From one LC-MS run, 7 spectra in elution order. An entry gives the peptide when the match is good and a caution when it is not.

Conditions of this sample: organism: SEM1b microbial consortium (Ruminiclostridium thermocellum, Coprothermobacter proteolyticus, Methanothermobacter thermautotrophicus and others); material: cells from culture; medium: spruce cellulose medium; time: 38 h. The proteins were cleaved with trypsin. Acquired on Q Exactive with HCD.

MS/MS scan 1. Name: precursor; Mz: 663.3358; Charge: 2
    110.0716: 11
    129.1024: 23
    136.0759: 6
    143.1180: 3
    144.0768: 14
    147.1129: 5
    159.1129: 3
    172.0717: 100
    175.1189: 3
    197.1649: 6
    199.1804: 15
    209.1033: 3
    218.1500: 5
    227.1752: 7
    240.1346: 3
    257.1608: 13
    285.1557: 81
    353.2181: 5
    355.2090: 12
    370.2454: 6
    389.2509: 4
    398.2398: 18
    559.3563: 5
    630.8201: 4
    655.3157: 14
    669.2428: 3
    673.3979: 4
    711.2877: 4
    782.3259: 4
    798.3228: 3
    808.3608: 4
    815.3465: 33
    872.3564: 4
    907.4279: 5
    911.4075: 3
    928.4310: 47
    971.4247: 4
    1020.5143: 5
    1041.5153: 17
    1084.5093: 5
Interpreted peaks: [(147.11, "y1"), (218.15, "y2"), (355.21, "y3"), (655.32, "y6"), (815.35, "y7"), (928.43, "y8"), (1041.52, "y9"), (172.07, "b2"), (285.16, "b3"), (398.24, "b4"), (129.10, "y1-H2O"), (798.32, "y7-NH3"), (911.41, "y8-NH3"), (144.08, "a2"), (257.16, "a3"), (370.25, "a4"), (199.18, "internal LI-CO"), (209.10, "internal HA"), (227.18, "internal LI"), (110.07, "immonium H")]
Interpretation: [Carbamidomethyl]-GGLILC[Carbamidomethyl]GNEHAK, likely, 75%; something else, unlikely, 25%

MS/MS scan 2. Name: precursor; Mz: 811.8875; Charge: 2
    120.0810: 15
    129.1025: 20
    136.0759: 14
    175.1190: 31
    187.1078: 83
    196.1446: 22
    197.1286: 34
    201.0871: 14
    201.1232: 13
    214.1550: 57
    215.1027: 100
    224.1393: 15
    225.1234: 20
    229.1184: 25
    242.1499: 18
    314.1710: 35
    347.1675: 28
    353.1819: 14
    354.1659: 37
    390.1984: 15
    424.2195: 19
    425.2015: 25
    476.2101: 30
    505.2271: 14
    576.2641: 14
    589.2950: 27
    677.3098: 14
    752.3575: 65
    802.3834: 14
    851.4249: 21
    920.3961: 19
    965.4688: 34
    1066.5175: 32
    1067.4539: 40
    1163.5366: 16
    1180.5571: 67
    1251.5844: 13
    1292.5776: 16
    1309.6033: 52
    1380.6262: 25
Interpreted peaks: [(390.20, "y3"), (505.23, "y4"), (576.26, "y5"), (677.31, "y6"), (920.40, "y8"), (1180.56, "y10"), (1251.58, "y11"), (1380.63, "y12"), (242.15, "b2"), (129.10, "y1-H2O"), (224.14, "b2-H2O"), (225.12, "b2-NH3"), (353.18, "b3-H2O"), (354.17, "b3-NH3"), (424.22, "b4-H2O"), (425.20, "b4-NH3"), (214.16, "a2"), (802.38, "precursor-H2O++"), (201.09, "internal EA"), (314.17, "internal IEA"), (120.08, "immonium F")]
Interpretation: QIEAIFNETADNEK selected as M+1, probable, 90%
Modifications: none
Elemental formula: C69H108N18O27
Monoisotopic mass: 1620.7631 Da
Share of listed intensity explained: 41%
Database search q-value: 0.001
Protein match: Rubrerythrin (Cthe_0860, A3DDR5)
Residues whose order the peaks leave open: Q1-I2, I5-F6, N7-E8, N12-K14

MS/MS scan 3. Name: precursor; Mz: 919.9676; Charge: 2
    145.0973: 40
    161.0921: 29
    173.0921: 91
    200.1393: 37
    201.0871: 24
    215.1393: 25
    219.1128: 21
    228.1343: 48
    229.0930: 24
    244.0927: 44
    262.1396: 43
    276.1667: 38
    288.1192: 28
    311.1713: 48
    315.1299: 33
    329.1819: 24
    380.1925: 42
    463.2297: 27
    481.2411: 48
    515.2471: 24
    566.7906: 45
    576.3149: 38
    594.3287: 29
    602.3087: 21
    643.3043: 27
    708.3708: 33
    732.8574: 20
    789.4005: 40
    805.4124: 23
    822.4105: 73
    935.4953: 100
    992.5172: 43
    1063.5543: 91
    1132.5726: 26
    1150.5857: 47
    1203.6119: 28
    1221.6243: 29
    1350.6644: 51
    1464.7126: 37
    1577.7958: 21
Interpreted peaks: [(161.09, "y2"), (262.14, "y3"), (380.19, "b3"), (481.24, "b4"), (594.33, "b5"), (708.37, "b6"), (822.41, "b7"), (935.50, "b8"), (992.52, "b9"), (1063.55, "b10"), (1150.59, "b11"), (1221.62, "b12"), (1350.66, "b13"), (1464.71, "b14"), (732.86, "b14++"), (1577.80, "b15"), (789.40, "b15++"), (463.23, "b4-H2O"), (576.31, "b5-H2O"), (1132.57, "b11-H2O"), (566.79, "b11-H2O++"), (1203.61, "b12-H2O"), (602.31, "b12-H2O++"), (215.14, "a2"), (145.10, "internal TA-CO"), (173.09, "internal TA"), (200.14, "internal IN-CO"), (201.09, "internal AE"), (228.13, "internal IN"), (229.09, "internal NN"), (244.09, "internal EN"), (288.12, "internal SAE"), (311.17, "internal TIN-H2O"), (315.13, "internal AEN"), (329.18, "internal TIN")]
Interpretation: LEHTINNLGASAENLTAA, confident, 99%
Modifications: none
Elemental formula: C77H127N23O29
Monoisotopic mass: 1837.9170 Da
Error: +2.0 ppm
Share of listed intensity explained: 91%
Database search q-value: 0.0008
Protein match: Flagellin (fla, L7VMT1)
Termini: one end was not made by the enzyme
Residues whose order the peaks leave open: L1-H3

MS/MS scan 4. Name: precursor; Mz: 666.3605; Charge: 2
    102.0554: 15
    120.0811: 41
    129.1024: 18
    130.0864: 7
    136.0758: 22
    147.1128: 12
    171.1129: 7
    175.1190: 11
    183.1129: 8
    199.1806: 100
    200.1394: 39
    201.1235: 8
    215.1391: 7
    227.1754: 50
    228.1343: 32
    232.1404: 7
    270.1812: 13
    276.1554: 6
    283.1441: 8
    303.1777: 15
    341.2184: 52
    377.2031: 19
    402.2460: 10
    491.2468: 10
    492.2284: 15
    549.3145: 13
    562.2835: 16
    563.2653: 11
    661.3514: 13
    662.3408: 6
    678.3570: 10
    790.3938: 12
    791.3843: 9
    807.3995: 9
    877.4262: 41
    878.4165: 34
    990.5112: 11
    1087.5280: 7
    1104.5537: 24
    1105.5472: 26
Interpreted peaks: [(147.11, "y1"), (276.16, "y2"), (377.20, "y3"), (491.25, "y4"), (562.28, "y5"), (661.35, "y6"), (790.39, "y7"), (877.43, "y8"), (990.51, "y9"), (1104.55, "y10"), (227.18, "b2"), (341.22, "b3"), (129.10, "y1-H2O"), (130.09, "y1-NH3"), (1087.53, "y10-NH3"), (199.18, "a2"), (171.11, "internal VA"), (183.11, "internal LS-H2O"), (200.14, "internal LN-CO"), (201.12, "internal LS"), (228.13, "internal LN"), (102.06, "immonium E"), (1105.55, "y10 iso1")]
Interpretation: LLNLSEVANTEK selected as M+1, likely, 80%; LLN[Deamidated]LSEVANTEK, unlikely, 5%
Protein match: Pyrophosphate--fructose 6-phosphate 1-phosphotransferase (pfp, A3DCA6)

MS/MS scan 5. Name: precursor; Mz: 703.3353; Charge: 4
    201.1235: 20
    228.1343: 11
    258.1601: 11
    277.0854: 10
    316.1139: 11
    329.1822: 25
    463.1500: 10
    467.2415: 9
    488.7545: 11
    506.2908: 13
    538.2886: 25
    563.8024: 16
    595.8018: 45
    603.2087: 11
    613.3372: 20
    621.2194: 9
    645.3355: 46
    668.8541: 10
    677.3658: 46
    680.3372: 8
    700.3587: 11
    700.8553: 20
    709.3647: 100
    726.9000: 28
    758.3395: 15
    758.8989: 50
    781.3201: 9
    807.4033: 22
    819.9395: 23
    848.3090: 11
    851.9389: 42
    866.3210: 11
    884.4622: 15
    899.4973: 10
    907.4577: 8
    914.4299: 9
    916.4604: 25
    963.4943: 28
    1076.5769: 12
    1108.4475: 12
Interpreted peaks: [(488.75, "y8++"), (538.29, "y9++"), (595.80, "y10++"), (645.34, "y11++"), (709.36, "y12++"), (758.90, "y13++"), (851.94, "y14++"), (916.46, "y15++"), (316.11, "b3"), (506.29, "y9-CH4SO++"), (563.80, "y10-CH4SO++"), (613.34, "y11-CH4SO++"), (677.37, "y12-CH4SO++"), (700.36, "y12-H2O++"), (700.86, "y12-NH3++"), (726.90, "y13-CH4SO++"), (819.94, "y14-CH4SO++"), (884.46, "y15-CH4SO++"), (907.46, "y15-H2O++"), (201.12, "internal VT"), (228.13, "internal VQ")]
Interpretation: DAEMSATTGIEWVQVDVTRPVM[Oxidation]SNR selected as M+2, probable, 90%
Modifications: oxidation on M22
Elemental formula: C117H190N34O42S2
Monoisotopic mass: 2807.3218 Da
Share of listed intensity explained: 71%
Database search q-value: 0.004
Protein match: Extracellular solute-binding protein family 1 (Cst_c26520, L7VS50)
Residues whose order the peaks leave open: D1-E3, M4-I10, T18-R25

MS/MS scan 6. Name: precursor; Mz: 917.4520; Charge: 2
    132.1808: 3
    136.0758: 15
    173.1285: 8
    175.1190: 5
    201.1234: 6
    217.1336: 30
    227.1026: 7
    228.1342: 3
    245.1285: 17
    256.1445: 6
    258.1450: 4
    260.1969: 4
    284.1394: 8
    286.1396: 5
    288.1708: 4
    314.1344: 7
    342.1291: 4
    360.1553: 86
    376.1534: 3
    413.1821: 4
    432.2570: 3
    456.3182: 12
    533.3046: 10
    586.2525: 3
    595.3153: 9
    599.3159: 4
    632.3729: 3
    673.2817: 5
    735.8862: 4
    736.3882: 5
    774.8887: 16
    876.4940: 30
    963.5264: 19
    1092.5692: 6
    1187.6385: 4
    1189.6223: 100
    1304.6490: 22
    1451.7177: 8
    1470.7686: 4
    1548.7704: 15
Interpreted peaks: [(175.12, "y1"), (432.26, "y4"), (533.30, "y5"), (632.37, "y6"), (876.49, "y8"), (963.53, "y9"), (1092.57, "y10"), (1189.62, "y11"), (595.32, "y11++"), (1304.65, "y12"), (1451.72, "y13"), (1548.77, "y14"), (774.89, "y14++"), (286.14, "b3"), (258.15, "a3"), (173.13, "internal VT-CO"), (201.12, "internal VT"), (217.13, "internal PF-CO"), (227.10, "internal PE"), (245.13, "internal PF"), (314.13, "internal PES"), (342.13, "internal DPE"), (360.16, "internal PFD"), (586.25, "internal PFDPE"), (673.28, "internal PFDPES")]
Interpretation: N[Deamidated]GIPFDPESPFVTSGIR, probable, 85%; something else, unlikely, 15%
Modifications: deamidation on N1
Elemental formula: C83H124N20O27
Monoisotopic mass: 1832.8945 Da
Error: -2.7 ppm
Share of listed intensity explained: 84%
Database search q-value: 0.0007
Protein match: Serine hydroxymethyltransferase (glyA, A3DEB1)
Residues whose order the peaks leave open: N1-I3, P10-F11, S14-I16

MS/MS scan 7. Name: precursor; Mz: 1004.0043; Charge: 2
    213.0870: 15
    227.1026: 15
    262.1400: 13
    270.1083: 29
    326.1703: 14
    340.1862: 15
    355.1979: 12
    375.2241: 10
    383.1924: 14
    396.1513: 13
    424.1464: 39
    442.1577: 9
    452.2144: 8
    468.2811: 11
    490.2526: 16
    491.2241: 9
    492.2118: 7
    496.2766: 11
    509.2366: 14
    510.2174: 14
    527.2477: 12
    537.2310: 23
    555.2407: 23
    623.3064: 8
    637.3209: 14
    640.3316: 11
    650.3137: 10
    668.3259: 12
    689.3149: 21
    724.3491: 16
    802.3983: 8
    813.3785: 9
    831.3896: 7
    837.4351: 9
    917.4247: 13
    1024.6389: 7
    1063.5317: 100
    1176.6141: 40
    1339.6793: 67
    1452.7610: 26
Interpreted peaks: [(262.14, "y2"), (375.22, "y3"), (490.25, "y4"), (637.32, "y5"), (724.35, "y6"), (837.44, "y7"), (1063.53, "y9"), (1176.61, "y10"), (1339.68, "y11"), (1452.76, "y12"), (442.16, "b5"), (555.24, "b6"), (668.33, "b7"), (831.39, "b8"), (424.15, "b5-H2O"), (537.23, "b6-H2O"), (650.31, "b7-H2O"), (813.38, "b8-H2O"), (527.25, "a6"), (640.33, "a7"), (213.09, "internal PD"), (227.10, "internal PE"), (270.11, "internal N[Deamidated]GP"), (326.17, "internal PDL"), (340.19, "internal LPE"), (383.19, "internal GPDL"), (689.31, "internal PELSFD")]
Interpretation: GN[Deamidated]GPDLIYLPELSFDIDK, probable, 95%
Modifications: deamidation on N2
Elemental formula: C92H139N19O31
Monoisotopic mass: 2005.9884 Da
Error: +2.8 ppm
Share of listed intensity explained: 81%
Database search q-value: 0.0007
Protein match: Pyrophosphate--fructose 6-phosphate 1-phosphotransferase (pfp, A3DCA6)
Residues whose order the peaks leave open: G1-D5, P10-E11, D17-K18